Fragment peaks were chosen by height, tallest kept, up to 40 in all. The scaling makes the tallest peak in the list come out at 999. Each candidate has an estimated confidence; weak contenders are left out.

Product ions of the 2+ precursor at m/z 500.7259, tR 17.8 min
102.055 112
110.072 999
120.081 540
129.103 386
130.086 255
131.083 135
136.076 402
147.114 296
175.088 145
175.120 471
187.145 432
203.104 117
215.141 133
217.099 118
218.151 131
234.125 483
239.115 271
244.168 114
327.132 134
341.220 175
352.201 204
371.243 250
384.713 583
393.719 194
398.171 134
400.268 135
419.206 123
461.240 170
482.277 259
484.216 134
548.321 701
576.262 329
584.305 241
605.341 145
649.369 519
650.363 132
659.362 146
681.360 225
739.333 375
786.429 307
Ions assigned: y1 = 147.114; y2 = 218.151; y4 = 461.240; y5 = 576.262; y6 = 739.333; y1-H2O = 129.103; y1-NH3 = 130.086; a2 = 234.125; imm. E = 102.055; imm. F = 120.081; imm. Y = 136.076
Candidate peptides:
1) NFYDENAK | very high, 99%
PTMs: none | Elemental formula: C44H61N11O16 | Monoisotopic mass: 999.4298 Da | Error: +7.5 ppm | Taxon: Saccharomyces cerevisiae | Neutral mass: 999.437 Da | Order not fixed by the main ion series: N1-F2, E5-N6

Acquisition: Source organism: Saccharomyces cerevisiae. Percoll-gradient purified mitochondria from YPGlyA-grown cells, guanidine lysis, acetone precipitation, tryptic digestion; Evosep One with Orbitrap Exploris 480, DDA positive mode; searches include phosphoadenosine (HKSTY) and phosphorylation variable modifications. Sample conditions: material: mitochondria; genotype: fmp40 deletion; method: Orbitrap Exploris 480, DDA positive mode. Protein digestion was performed with trypsin. The technique used to fragment the peptides was HCD.